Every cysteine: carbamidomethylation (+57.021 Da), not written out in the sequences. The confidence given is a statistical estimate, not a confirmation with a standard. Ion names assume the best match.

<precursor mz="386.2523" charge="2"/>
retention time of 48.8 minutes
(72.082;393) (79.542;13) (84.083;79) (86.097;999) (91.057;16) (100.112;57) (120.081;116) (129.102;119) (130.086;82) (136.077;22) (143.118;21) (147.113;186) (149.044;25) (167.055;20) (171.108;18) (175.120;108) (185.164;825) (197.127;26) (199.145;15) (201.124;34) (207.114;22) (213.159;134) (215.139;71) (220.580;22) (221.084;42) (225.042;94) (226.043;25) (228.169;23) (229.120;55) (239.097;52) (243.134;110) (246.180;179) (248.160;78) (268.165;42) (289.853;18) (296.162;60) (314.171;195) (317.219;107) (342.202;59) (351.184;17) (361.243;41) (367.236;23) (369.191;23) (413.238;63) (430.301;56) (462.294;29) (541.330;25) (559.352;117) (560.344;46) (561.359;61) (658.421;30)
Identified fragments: imm L/I at 86.097, a2 at 185.164, imm V at 72.082, int. ELA at 314.171, y1 at 147.113, y2 at 246.180, b2 at 213.159, y1-H2O at 129.102, y5 at 559.352, int. EL at 243.134, y3 at 317.219, y1-NH3 at 130.086, int. EL-CO at 215.139, int. VELA at 413.238, int. ELA-H2O at 296.162, b3 at 342.202, y4 at 430.301, int. VE at 229.120, int. VE-CO at 201.124, y6 at 658.421, y5-H2O at 541.330, y2-H2O at 228.169
Likeliest peptide: LVELAVK
Estimated probability: 99%
Could also be: n/a
Modifications: none
Molecular formula: C36H66N8O10
Monoisotopic mass: 770.4902 Da
Error: -0.2 ppm
From protein: Foldase protein PrsA (prsA, Q97R51)
Residues the ladder does not order: none

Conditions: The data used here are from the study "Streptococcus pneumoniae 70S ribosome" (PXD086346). The biological material was derived from Streptococcus pneumoniae TIGR4. The proteins were cleaved with trypsin. Instrument: Q Exactive HF.